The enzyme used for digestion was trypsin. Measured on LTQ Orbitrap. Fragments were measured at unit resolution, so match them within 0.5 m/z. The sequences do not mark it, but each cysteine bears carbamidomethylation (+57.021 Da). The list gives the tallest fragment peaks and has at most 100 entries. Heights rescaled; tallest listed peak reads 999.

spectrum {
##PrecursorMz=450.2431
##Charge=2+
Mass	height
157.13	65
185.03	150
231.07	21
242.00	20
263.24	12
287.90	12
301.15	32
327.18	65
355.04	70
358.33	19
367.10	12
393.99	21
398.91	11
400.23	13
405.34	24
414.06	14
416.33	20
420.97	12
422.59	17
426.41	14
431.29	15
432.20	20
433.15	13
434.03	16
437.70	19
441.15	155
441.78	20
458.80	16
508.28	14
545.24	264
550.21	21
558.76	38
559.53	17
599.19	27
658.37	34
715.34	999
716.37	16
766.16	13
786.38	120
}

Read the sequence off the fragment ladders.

The 2+ precursor ion, m/z 450.2431, has neutral mass 898.472 Da.

y ions read from the C-terminal end; the starting point is water plus a proton (19.018):
y ion 301.15: +282.13 = an unread stretch
y ion 416.33: +115.18 = D
y ion 545.24: +128.91 = E
y ion 658.37: +113.13 = L/I
y ion 715.34: +56.97 = G
y ion 786.38: +71.04 = A
Beyond the last y ion, up to the whole peptide (MH+): 113.10 = L/I

Reading from the N-terminal end, the b series starts at a proton (1.007):
b2 185.03: +184.02 = possibly A + L/I, or P + S
b4 355.04: +170.01 = possibly A + V, or G + L/I
b6 599.19: +244.15 = possibly D + E, or F + P, or L/I + M, or M(+15.99) + P
From: last b ion; to: whole peptide (MH+ - H2O); difference: 282.28 = an unread stretch

Together the steps give LAGLED[gap 282.13], with each open stretch written as its mass. Leu and Ile weigh the same, so both are written L.

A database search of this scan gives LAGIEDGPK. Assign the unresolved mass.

- GPK: calculated 282.169, observed 282.13
The peptide's calculated mass is 898.476 Da.

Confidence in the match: very strong, 99%
Peaks accounted for: 157.13 is a2, 185.03 is b2, 301.15 is y3, 327.18 is a4, 355.04 is b4, 393.99 is y8++, 416.33 is y4, 441.15 is precursor-H2O++, 545.24 is y5, 599.19 is b6, 658.37 is y6, 715.34 is y7, 716.37 is y7 isotope, 786.38 is y8